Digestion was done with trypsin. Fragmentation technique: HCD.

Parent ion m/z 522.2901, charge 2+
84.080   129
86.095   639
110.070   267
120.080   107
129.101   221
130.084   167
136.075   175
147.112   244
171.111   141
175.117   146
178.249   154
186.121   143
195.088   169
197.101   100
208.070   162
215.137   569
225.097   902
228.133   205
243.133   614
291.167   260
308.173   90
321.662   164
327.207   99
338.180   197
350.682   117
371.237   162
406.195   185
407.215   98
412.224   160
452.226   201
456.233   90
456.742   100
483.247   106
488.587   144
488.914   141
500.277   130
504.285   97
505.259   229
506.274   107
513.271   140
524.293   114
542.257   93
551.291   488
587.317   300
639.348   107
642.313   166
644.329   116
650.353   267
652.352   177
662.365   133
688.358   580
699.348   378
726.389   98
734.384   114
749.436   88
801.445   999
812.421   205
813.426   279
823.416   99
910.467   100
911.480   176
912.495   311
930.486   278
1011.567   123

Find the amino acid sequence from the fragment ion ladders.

The precursor ion at m/z 522.2901 carries charge 2+, so its neutral mass is 1042.566 Da.

From the C-terminus, the y series, with water plus one proton (19.018) as its origin:
y1 175.117: +156.099 = R
y3 371.237: +196.120 = a gap, perhaps P + V
y4 500.277: +129.040 = E
y5 587.317: +87.040 = S
y6 688.358: +101.041 = T
y7 801.445: +113.087 = L/I
y8 930.486: +129.041 = E
From the final y ion to the whole peptide (MH+): 113.09 = L/I

Combined: LELTSE(196.120 Da)R. These steps give only the mass of each gap. Any L could be I.

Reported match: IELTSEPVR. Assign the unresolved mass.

196.120 Da is PV, whose residues add up to 196.121.
Total: 1042.566 Da calculated, 1042.566 Da from the precursor.

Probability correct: 0.99
Labelled peaks: 801.45 -> y7; 86.10 -> imm(L/I); 243.13 -> b2; 688.36 -> y6; 215.14 -> a2; 587.32 -> y5; 930.49 -> y8; 371.24 -> y3; 175.12 -> y1; 500.28 -> y4; 483.25 -> y4-NH3; 456.74 -> y8-H2O^2